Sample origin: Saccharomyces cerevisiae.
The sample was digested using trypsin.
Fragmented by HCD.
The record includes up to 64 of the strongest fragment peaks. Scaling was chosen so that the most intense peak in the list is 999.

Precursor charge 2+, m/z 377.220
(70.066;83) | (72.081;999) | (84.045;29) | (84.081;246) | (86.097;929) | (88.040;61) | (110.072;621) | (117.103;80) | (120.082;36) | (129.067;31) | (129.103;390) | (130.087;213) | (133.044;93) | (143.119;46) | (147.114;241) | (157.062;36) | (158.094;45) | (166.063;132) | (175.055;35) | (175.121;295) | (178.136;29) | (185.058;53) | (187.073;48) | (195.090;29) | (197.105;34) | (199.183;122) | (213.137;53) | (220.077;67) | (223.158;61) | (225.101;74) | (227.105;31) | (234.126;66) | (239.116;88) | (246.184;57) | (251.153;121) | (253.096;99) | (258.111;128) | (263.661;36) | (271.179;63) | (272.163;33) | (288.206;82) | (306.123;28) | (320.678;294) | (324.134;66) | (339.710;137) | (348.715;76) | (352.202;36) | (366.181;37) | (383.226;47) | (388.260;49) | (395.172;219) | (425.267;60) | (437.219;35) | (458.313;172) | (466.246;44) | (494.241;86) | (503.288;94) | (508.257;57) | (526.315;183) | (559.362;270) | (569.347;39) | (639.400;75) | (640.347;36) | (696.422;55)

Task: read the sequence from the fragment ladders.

The precursor m/z of 377.220 at charge 2+ translates to a neutral mass of 752.425 Da.

Reading the y ions from the C-terminus, with water plus a proton (19.018) as the start:
y1 147.114: +128.096 = K
y2 246.184: +99.070 = V
y4 388.260: +142.076 = maybe A + A
y5 503.288: +115.028 = D
y6 640.347: +137.059 = H
What remains between the final y ion and the whole peptide (MH+)? 113.09 = L/I

b ladder, read from the N-terminal end, beginning with a proton (1.007):
b2 251.153: +250.146 = a gap that could be H + L/I
b3 366.181: +115.028 = D
b4 437.219: +71.038 = A
b5 508.257: +71.038 = A
From the final b ion to the full peptide (MH+, water subtracted): 227.17 = a gap that could be K + V

Matched peptide: IHDAAVK. Calculated mass: 752.418 Da. The steps do not tell L from I, so the letters chosen there are not shown by the ladders.

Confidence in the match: 0.98
Annotated peaks: 72.081 = immonium V, 84.081 = immonium K-NH3, 86.097 = immonium L/I, 88.040 = immonium D, 110.072 = immonium H, 129.103 = y1-H2O+, 130.087 = y1-NH3+, 147.114 = y1+, 187.073 = int. DA, 223.158 = a2+, 225.101 = int. HD-CO, 246.184 = y2+, 251.153 = b2+, 253.096 = int. HD, 258.111 = int. DAA, 320.678 = y6++, 324.134 = int. HDA, 366.181 = b3+, 388.260 = y4+, 395.172 = int. HDAA, 437.219 = b4+, 503.288 = y5+, 508.257 = b5+, 640.347 = y6+